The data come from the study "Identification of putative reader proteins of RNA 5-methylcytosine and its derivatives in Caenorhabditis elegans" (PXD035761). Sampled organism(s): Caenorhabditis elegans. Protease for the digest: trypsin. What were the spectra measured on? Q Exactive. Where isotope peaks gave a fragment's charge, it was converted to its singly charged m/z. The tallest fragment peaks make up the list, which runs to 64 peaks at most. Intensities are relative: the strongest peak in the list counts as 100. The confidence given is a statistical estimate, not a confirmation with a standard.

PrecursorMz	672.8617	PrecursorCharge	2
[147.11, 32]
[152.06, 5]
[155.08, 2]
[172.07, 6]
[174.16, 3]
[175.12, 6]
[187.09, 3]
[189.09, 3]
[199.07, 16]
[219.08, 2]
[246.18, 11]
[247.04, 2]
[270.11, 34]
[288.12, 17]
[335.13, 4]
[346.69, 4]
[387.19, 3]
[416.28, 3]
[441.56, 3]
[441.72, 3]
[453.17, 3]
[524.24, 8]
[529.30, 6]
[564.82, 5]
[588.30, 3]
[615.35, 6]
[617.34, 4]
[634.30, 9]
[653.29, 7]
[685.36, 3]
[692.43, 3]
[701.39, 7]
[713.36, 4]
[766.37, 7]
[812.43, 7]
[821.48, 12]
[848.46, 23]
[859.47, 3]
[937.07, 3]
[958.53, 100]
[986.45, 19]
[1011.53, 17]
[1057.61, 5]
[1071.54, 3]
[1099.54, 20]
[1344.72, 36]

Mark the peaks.
mz,ion
147.11,y_1
189.09,a_2
199.07,b_2-H2O
246.18,y_2
270.11,b_3-H2O
288.12,b_3
387.19,b_4
416.28,y_4
524.24,b_5
529.30,y_9++
564.82,y_10++
615.35,y_11++
653.29,b_6
692.43,y_6
766.37,b_7
821.48,y_7
958.53,y_8
986.45,b_9
1057.61,y_9
1071.54,a_10
1099.54,b_10
1344.72,prec

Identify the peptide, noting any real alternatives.
#1 DTAVHELYGLVK [confident, 99%]

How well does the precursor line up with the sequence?
Theory gives m/z 672.8615; the error is then +0.2 ppm.